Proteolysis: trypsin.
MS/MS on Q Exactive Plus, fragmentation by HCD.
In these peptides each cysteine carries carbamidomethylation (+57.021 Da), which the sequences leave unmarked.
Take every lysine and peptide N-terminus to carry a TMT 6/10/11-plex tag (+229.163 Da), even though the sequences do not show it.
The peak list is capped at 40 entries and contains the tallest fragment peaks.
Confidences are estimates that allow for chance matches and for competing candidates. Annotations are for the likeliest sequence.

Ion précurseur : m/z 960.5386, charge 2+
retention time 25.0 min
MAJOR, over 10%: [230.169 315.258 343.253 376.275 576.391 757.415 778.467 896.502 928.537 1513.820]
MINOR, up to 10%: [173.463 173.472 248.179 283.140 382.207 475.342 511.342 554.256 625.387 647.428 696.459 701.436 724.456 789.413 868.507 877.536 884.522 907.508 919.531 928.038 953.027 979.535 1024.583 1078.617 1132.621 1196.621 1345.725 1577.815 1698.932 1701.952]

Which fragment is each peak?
{"376.275": "y1", "475.342": "y2", "576.391": "y3", "647.428": "y4", "778.467": "y5", "877.536": "y6", "1196.621": "y9", "1577.815": "y14", "789.413": "y14^2+", "343.253": "b1", "511.342": "b3", "625.387": "b5", "724.456": "b6", "896.502": "b8", "1132.621": "y9-64", "1345.725": "y12-64", "1513.820": "y14-64", "757.415": "y14-64^2+", "979.535": "b9-64", "315.258": "a1", "696.459": "a6", "868.507": "a8", "928.537": "precursor-64^2+", "283.140": "internal-PAGG", "382.207": "internal-PAGGV", "230.169": "intact tag"}

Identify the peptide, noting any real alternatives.
  LPAGGVGDM[Oxidation]VMATVK (prob. 0.99)

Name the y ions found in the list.
y1, y2, y3, y4, y5, y6, y9 and y14.

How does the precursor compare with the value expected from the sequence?
Theoretical m/z = 960.5386, thus error = 0.0 ppm.